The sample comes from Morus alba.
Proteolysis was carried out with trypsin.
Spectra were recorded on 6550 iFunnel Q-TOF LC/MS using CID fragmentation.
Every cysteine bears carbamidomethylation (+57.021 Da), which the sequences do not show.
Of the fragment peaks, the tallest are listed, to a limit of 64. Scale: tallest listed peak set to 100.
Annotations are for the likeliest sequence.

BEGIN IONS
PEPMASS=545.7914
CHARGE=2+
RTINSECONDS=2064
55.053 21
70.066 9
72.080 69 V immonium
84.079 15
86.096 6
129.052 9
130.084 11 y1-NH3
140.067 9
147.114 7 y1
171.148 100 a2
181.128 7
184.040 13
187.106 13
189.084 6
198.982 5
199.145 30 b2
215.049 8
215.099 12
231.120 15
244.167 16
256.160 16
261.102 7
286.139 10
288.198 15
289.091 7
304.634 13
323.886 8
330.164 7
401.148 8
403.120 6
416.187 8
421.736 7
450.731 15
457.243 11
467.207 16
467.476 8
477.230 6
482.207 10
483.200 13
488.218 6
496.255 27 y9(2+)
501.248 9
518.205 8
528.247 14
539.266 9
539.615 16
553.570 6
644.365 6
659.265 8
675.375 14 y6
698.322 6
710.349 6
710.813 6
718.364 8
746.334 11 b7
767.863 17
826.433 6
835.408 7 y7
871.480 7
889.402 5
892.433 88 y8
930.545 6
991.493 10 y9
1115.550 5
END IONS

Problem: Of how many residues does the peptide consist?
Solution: 10 residues.

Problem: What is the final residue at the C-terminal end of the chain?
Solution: Lysine, i.e. K.

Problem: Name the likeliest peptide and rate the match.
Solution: VVGCACVVVK (very strong)

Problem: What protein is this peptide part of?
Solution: 40S ribosomal protein S12 (L484_013506, W9R0I8, Morus notabilis), residues 113 to 122.

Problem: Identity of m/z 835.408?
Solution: That's y7 at m/z 835.408, in other words the last 7 residues (CACVVVK), charge 1+.

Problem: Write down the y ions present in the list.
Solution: y1, y6, y7, y8 and y9.